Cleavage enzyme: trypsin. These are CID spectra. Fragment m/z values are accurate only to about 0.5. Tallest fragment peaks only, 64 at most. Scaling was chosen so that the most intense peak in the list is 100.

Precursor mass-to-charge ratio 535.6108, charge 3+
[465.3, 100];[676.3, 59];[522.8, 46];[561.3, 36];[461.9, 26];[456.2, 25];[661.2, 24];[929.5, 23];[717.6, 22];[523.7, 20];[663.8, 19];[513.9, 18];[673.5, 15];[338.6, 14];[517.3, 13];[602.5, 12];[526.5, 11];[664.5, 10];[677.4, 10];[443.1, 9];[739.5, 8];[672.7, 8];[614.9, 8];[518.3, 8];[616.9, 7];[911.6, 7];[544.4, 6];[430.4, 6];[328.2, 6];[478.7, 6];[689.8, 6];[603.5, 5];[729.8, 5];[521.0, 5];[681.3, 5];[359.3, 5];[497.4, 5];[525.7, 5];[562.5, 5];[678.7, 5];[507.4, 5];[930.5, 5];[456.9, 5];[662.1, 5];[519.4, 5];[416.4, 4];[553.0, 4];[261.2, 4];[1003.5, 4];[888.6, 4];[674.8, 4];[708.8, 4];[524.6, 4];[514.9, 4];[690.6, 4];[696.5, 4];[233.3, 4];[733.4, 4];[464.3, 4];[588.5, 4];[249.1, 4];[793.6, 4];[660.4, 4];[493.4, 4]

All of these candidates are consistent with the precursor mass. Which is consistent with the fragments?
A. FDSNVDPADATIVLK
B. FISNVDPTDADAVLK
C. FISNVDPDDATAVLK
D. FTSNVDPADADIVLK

Select C (FISNVDPDDATAVLK). Counting the matched b and y ions gives 4 for A, 12 for B, 16 for C and 5 for D.

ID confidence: confident
Interpreted peaks:
233.3	a2
261.2	b2
430.4	y4
456.2	y9-H2O++
465.3	y9++
513.9	y10-H2O++
522.8	y10++
561.3	b5
602.5	y6
603.5	y6 M+1
614.9	b12-H2O++
672.7	y13++
676.3	b6
677.4	b6 M+1
717.6	y7
888.6	b8
929.5	y9
930.5	y9 M+1
1003.5	b9